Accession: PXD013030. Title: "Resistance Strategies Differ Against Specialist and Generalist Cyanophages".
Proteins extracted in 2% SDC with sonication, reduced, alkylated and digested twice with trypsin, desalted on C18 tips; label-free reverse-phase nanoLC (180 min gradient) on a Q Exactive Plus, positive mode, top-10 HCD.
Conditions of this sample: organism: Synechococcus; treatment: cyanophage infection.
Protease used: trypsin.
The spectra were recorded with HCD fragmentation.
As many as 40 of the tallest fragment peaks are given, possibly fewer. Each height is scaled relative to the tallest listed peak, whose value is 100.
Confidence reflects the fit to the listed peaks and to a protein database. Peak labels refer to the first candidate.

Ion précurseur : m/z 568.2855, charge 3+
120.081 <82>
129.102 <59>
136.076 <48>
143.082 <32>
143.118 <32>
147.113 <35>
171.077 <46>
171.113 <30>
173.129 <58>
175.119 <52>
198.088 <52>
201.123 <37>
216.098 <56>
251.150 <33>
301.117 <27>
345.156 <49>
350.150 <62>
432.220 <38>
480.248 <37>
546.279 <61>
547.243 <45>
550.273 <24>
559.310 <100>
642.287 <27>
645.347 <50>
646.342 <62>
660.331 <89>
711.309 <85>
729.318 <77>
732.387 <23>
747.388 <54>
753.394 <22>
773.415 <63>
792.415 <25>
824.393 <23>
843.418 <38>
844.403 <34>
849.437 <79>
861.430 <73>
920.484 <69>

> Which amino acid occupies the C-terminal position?
Lysine [K].

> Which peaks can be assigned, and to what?
y1	147.113
y5	559.310
y6	646.342
y7	747.388
y8	861.430
b2	251.150
b5	642.287
b6	729.318
y1-H2O	129.102
y8-H2O	843.418
y8-NH3	844.403
b6-H2O	711.309
b7-H2O	824.393
immonium F	120.081

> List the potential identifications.
IHEDFSINTSPESVK
Match confidence: good
Further peaks fit a co-eluting peptide: ASQGFVWQGR, charge 2, m/z 568.29; its peaks: y1 175.119, y4 546.279, y5 645.347, y6 792.415, y7 849.437